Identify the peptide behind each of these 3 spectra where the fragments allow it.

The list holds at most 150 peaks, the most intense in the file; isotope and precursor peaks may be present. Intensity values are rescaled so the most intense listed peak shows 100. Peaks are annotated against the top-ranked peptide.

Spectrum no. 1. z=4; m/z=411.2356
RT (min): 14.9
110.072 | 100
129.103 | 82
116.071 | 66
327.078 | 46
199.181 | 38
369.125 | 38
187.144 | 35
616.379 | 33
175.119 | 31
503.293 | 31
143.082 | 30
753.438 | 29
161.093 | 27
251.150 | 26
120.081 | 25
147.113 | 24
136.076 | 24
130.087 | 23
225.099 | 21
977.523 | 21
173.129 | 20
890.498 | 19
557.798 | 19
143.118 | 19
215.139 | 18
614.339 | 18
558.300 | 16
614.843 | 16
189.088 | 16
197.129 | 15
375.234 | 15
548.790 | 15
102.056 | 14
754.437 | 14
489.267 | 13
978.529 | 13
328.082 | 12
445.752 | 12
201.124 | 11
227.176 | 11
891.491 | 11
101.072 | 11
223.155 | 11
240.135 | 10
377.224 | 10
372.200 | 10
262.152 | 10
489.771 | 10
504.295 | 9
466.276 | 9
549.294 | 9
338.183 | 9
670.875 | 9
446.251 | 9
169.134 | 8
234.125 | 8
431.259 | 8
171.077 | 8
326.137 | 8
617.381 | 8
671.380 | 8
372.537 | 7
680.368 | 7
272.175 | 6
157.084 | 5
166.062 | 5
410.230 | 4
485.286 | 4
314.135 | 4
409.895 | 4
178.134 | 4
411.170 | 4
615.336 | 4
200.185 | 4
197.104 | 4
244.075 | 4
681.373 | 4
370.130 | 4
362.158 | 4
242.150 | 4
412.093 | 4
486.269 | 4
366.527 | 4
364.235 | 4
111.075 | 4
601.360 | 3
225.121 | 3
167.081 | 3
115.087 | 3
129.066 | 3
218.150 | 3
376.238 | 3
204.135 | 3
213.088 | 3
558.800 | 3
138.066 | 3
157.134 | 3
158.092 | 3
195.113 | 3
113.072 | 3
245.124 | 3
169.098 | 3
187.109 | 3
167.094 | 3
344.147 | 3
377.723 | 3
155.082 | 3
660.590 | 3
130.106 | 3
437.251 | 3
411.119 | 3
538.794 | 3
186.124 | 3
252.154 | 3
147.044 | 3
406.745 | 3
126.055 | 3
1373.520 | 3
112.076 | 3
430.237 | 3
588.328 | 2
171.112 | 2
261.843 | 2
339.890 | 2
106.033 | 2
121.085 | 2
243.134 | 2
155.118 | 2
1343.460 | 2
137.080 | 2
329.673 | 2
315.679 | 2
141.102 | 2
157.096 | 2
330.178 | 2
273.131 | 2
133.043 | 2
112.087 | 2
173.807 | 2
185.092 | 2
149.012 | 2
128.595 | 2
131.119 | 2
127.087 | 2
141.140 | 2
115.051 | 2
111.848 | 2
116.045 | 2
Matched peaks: {"110.07": "imm(H)", "616.38": "y5", "175.12": "y1", "503.29": "y4", "753.44": "y6", "161.09": "a2", "977.52": "y8", "890.50": "y7", "557.80": "y9++", "614.34": "y10++", "558.30": "y9++ 13C", "614.84": "y10++ 13C", "189.09": "b2", "375.23": "y3", "548.79": "y9-H2O++", "754.44": "y6 13C", "489.27": "y8++", "978.53": "y8 13C", "445.75": "y7++", "101.07": "imm(Q)", "377.22": "y6++", "372.20": "y9+++", "262.15": "y2", "489.77": "y8++ 13C", "504.30": "y4 13C", "549.29": "y9-H2O++ 13C", "338.18": "int(LHS)", "670.88": "y11++", "446.25": "y7++ 13C", "171.08": "b2-H2O", "617.38": "y5 13C", "671.38": "y11++ 13C", "372.54": "y9+++ 13C", "485.29": "y12+++", "362.16": "int(HSH)", "486.27": "y4-NH3", "364.24": "int(ILH)", "111.08": "imm(H) 13C", "376.24": "y3 13C", "558.80": "y9++ 13C2", "158.09": "y1-NH3", "245.12": "y2-NH3", "344.15": "int(HSH-H2O)", "377.72": "y6++ 13C", "112.09": "imm(R-NH3)"}
Suggested sequence: STIILHSHHLQISR (confidence 99%)
Modified residues: none; Monoisotopic mass: 1640.9111 Da; Mass error: +1.4 ppm; Bond coverage: 12 of 13

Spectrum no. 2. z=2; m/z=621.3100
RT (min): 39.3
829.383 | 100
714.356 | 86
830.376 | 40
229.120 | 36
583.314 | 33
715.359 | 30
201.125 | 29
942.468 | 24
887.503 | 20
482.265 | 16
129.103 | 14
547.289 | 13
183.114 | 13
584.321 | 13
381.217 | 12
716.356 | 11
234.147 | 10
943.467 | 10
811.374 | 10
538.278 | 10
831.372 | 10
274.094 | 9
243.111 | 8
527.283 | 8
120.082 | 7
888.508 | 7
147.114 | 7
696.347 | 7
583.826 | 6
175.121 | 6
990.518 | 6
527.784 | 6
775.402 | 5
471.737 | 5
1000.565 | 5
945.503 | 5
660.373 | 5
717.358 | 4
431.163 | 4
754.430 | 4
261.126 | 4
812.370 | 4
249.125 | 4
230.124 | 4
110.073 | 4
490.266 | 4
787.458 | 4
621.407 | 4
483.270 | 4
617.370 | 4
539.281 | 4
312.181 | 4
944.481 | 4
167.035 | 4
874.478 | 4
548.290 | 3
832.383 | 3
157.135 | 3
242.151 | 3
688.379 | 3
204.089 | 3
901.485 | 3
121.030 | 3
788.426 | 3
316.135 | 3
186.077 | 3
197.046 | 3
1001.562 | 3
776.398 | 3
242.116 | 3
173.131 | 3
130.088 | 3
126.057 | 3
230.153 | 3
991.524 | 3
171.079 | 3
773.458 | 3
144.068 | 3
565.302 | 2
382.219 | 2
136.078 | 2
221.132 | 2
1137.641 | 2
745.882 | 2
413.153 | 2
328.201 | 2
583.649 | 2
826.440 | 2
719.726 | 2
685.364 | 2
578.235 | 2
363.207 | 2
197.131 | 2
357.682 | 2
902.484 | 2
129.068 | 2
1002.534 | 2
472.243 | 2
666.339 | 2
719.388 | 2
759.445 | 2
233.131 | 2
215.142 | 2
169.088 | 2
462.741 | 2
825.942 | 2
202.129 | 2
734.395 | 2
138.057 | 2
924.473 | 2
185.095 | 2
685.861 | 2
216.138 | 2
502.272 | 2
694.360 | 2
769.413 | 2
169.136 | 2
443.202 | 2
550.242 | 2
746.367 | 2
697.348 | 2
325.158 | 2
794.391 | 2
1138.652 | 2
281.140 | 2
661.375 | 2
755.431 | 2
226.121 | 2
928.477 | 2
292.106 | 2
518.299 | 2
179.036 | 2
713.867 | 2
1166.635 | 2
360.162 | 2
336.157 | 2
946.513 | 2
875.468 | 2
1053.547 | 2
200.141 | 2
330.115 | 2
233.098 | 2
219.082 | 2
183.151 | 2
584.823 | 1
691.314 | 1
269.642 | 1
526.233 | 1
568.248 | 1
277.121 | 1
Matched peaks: {"829.38": "y7", "714.36": "y6", "229.12": "int(ID)", "583.31": "y5", "715.36": "y6 13C", "201.13": "int(ID-CO)", "942.47": "y8", "482.27": "y4", "129.10": "y1-H2O", "584.32": "y5 13C", "381.22": "y3", "716.36": "y6 13C2", "234.15": "y2", "943.47": "y8 13C", "811.37": "y7-H2O", "120.08": "imm(F)", "147.11": "y1", "696.35": "y6-H2O", "471.74": "y8++", "717.36": "y6 13C3", "812.37": "y7-H2O 13C", "249.13": "int(TF)", "230.12": "int(ID) 13C", "483.27": "y4 13C", "130.09": "y1-NH3", "144.07": "a1", "565.30": "y5-H2O", "382.22": "y3 13C", "221.13": "int(TF-CO)", "363.21": "y3-H2O", "357.68": "y6++", "472.24": "y8++ 13C", "202.13": "int(ID-CO) 13C", "216.14": "y2-H2O", "697.35": "y6-H2O 13C", "360.16": "int(IDM)", "336.16": "int(TFS)", "1053.55": "y9-NH3", "233.10": "int(MT)"}
Suggested sequence: [Acetyl]-EKIDMTTFSK (confidence 80%); else EK[Acetyl]IDMTTFSK (confidence 15%)
These differ only in where the modification sits.

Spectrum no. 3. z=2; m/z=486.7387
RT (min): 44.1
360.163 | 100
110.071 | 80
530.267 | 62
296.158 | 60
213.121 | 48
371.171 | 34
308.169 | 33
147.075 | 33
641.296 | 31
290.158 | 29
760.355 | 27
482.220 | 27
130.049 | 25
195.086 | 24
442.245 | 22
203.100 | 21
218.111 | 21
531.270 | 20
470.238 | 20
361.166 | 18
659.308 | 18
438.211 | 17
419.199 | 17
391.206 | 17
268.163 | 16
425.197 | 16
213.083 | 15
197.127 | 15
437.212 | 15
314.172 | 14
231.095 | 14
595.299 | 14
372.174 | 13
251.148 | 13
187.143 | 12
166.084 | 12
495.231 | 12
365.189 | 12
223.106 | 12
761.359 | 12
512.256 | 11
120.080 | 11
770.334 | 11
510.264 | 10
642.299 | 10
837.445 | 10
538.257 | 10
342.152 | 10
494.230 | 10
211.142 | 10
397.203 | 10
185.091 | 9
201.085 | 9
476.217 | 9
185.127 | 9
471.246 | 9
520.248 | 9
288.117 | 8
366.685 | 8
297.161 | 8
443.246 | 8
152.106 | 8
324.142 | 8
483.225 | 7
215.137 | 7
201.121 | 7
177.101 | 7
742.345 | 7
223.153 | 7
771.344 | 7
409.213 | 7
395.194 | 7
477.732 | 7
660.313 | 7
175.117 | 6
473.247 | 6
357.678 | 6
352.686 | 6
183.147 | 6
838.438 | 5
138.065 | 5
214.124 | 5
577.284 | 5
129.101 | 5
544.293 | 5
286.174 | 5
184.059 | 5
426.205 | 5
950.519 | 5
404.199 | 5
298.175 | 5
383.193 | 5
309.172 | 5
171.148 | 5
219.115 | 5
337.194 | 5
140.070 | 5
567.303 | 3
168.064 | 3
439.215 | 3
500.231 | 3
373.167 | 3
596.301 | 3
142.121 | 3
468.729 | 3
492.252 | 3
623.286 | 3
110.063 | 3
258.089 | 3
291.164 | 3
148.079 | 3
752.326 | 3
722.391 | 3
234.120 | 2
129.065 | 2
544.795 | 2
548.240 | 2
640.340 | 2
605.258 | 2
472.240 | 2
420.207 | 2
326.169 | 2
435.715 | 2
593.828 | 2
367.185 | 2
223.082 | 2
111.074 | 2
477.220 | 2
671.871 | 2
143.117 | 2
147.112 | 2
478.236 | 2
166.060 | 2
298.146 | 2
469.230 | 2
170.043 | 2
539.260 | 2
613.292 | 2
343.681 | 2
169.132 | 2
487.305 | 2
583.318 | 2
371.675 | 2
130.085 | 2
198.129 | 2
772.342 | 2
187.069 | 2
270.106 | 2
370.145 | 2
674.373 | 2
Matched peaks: {"360.16": "y3", "110.07": "imm(H)", "530.27": "y5", "296.16": "b3-H2O", "213.12": "b2", "308.17": "int(GLH)", "641.30": "y6-H2O", "760.36": "y7", "482.22": "b5-H2O", "195.09": "int(HG)", "203.10": "int(TE-CO)", "531.27": "y5 13C", "361.17": "y3 13C", "659.31": "y6", "425.20": "b4-H2O", "213.08": "int(TE-H2O)", "197.13": "int(LT-H2O)", "437.21": "int(EGLH)", "314.17": "b3", "231.10": "int(TE)", "595.30": "b6-H2O", "251.15": "int(LH)", "187.14": "int(LT-CO)", "166.08": "y1", "365.19": "int(GLHG)", "223.11": "y2", "761.36": "y7 13C", "120.08": "imm(F)", "642.30": "y6-H2O 13C", "342.15": "y3-H2O", "185.13": "a2", "288.12": "int(TEG)", "366.69": "b7-H2O++", "297.16": "b3-H2O 13C", "483.23": "b5-H2O 13C", "215.14": "int(LT)", "742.35": "y7-H2O", "223.15": "int(LH-CO)", "395.19": "b8-H2O++", "477.73": "precursor-H2O++", "660.31": "y6 13C", "473.25": "y4", "214.12": "b2 13C", "286.17": "a3", "404.20": "b8++", "309.17": "int(GLH) 13C", "500.23": "b5", "596.30": "b6-H2O 13C", "367.19": "b7-H2O++ 13C", "111.07": "imm(H) 13C", "478.24": "precursor-H2O++ 13C", "198.13": "int(LT-H2O) 13C", "187.07": "int(EG)", "270.11": "int(TEG-H2O)"}
Suggested sequence: [Acetyl]-GLTEGLHGF (confidence 99%)
Modified residues: acetylation on the N-terminus; Monoisotopic mass: 971.4712 Da; Mass error: -8.6 ppm; Bond coverage: 7 of 8

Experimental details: Species of origin: Homo sapiens. Fragmentation technique: HCD.